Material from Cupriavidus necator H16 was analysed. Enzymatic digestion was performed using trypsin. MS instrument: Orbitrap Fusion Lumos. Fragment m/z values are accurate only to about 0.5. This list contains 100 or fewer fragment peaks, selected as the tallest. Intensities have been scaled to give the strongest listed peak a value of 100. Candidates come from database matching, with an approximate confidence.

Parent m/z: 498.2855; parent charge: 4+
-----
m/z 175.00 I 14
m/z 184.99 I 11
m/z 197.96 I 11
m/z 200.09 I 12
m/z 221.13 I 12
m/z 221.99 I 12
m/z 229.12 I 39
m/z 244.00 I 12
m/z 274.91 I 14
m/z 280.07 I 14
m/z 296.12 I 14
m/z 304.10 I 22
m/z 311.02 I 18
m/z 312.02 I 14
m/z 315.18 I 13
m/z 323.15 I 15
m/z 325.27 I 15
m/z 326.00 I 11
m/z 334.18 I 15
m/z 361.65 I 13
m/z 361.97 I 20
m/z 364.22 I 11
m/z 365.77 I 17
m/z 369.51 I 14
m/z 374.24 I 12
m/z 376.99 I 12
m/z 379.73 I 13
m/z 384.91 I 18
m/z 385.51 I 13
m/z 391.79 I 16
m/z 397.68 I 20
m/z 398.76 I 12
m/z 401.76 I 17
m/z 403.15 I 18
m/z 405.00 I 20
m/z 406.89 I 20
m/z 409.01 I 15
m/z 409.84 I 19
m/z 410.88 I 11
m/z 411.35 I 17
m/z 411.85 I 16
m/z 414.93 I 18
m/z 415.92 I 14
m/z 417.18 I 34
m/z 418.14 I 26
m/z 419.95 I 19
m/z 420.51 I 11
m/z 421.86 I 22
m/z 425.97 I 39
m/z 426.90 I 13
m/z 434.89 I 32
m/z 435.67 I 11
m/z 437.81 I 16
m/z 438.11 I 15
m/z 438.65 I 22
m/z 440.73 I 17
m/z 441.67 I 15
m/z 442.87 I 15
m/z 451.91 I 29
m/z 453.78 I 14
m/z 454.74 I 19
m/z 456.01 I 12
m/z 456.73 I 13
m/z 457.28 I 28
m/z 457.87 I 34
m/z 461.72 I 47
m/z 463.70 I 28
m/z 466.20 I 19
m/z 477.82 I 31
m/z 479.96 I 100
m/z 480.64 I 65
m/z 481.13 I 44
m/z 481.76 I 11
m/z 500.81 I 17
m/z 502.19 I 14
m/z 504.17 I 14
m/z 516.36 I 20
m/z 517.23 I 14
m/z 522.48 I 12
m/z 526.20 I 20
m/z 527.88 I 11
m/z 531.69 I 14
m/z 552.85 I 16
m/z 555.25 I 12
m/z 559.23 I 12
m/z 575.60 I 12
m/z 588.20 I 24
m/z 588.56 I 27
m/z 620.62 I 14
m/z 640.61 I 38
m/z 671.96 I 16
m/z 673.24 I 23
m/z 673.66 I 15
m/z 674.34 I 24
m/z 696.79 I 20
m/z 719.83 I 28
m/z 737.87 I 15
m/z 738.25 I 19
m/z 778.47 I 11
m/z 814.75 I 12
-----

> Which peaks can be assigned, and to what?
175.00 [y1], 200.09 [b3], 304.10 [y2], 417.18 [y3], 480.64 [y13^3], 516.36 [y4], 522.48 [y9^2], 588.56 [b12^2], 640.61 [y18^3], 673.66 [b14^2], 737.87 [b15^2]

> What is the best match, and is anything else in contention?
- AAGRPVPARADLLGEVLER (confidence 0.99)

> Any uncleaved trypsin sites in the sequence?
The missed-cleavage count is 1, with no cut after R9.

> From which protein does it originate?
Chaperone SurA (surA, Q0KEA9), residues 109 to 127.